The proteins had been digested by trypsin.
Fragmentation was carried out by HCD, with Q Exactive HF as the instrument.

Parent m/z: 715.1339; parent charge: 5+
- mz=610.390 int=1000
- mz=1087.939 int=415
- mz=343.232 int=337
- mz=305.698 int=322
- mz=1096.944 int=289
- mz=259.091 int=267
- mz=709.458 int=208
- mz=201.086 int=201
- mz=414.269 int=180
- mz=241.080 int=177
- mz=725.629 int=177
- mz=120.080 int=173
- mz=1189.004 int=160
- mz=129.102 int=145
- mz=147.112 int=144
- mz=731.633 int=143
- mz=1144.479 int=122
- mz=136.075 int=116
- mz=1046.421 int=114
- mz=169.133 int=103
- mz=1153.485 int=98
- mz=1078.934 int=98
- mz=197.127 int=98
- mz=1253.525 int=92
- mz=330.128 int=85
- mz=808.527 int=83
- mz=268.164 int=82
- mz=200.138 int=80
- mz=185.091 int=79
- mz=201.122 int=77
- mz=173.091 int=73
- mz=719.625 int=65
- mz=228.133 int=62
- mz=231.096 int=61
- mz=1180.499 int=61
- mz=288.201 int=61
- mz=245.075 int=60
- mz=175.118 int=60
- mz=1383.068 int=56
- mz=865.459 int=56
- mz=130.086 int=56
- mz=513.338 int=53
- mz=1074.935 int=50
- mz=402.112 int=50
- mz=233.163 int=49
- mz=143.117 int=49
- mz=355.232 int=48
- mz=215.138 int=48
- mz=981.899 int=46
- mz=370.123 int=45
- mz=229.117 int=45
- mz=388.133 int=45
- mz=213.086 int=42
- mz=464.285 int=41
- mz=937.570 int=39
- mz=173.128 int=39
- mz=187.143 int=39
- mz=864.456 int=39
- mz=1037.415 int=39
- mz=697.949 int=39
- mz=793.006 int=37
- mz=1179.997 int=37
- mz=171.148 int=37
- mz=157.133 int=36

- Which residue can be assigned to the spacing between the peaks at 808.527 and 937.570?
  Difference 129.043, in line with glutamate (E) (residue mass 129.043).

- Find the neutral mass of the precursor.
  3570.633 Da, the result of (m/z minus 1.00728) times 5.

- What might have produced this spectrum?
  EEYIHEEEEHLHEEEETIAEEEVVPVAPVK (prob. 0.99)

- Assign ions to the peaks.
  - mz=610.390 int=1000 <y6>
- mz=1087.939 int=415 <b17-H2O²⁺>
- mz=343.232 int=337 <y3>
- mz=305.698 int=322 <y6²⁺>
- mz=1096.944 int=289 <b17²⁺>
- mz=259.091 int=267 <b2>
- mz=709.458 int=208 <y7>
- mz=201.086 int=201 <int. AE>
- mz=414.269 int=180 <y4>
- mz=241.080 int=177 <b2-H2O>
- mz=725.629 int=177 <?>
- mz=120.080 int=173 <?>
- mz=1189.004 int=160 <b19²⁺>
- mz=129.102 int=145 <y1-H2O>
- mz=147.112 int=144 <y1>
- mz=731.633 int=143 <b17³⁺>
- mz=1144.479 int=122 <b18-H2O²⁺>
- mz=136.075 int=116 <immonium Y>
- mz=1046.421 int=114 <b16²⁺>
- mz=169.133 int=103 <int. VP-CO>
- mz=1153.485 int=98 <b18²⁺>
- mz=1078.934 int=98 <?>
- mz=197.127 int=98 <int. VP>
- mz=1253.525 int=92 <b20²⁺>
- mz=330.128 int=85 <int. AEE>
- mz=808.527 int=83 <y8>
- mz=268.164 int=82 <int. PVA>
- mz=200.138 int=80 <?>
- mz=185.091 int=79 <?>
- mz=201.122 int=77 <int. EV-CO>
- mz=173.091 int=73 <int. AE-CO>
- mz=719.625 int=65 <?>
- mz=228.133 int=62 <?>
- mz=231.096 int=61 <a2>
- mz=1180.499 int=61 <b19-H2O²⁺ 13C>
- mz=288.201 int=61 <?>
- mz=245.075 int=60 <?>
- mz=175.118 int=60 <?>
- mz=1383.068 int=56 <?>
- mz=865.459 int=56 <?>
- mz=130.086 int=56 <y1-NH3>
- mz=513.338 int=53 <y5>
- mz=1074.935 int=50 <?>
- mz=402.112 int=50 <?>
- mz=233.163 int=49 <?>
- mz=143.117 int=49 <?>
- mz=355.232 int=48 <y7²⁺>
- mz=215.138 int=48 <int. TI>
- mz=981.899 int=46 <b15²⁺>
- mz=370.123 int=45 <int. EEE-H2O>
- mz=229.117 int=45 <int. EV>
- mz=388.133 int=45 <int. EEE>
- mz=213.086 int=42 <?>
- mz=464.285 int=41 <int. PVAPV>
- mz=937.570 int=39 <y9>
- mz=173.128 int=39 <?>
- mz=187.143 int=39 <int. TI-CO>
- mz=864.456 int=39 <?>
- mz=1037.415 int=39 <b16-H2O²⁺>
- mz=697.949 int=39 <b16³⁺>
- mz=793.006 int=37 <b19³⁺>
- mz=1179.997 int=37 <b19-H2O²⁺>
- mz=171.148 int=37 <?>
- mz=157.133 int=36 <?>

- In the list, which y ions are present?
  y1, y3, y4, y5, y6, y7, y8 and y9.

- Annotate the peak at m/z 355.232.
  mz=355.232; ion=y7²⁺; description=the last 7 residues (VPVAPVK), charge 2+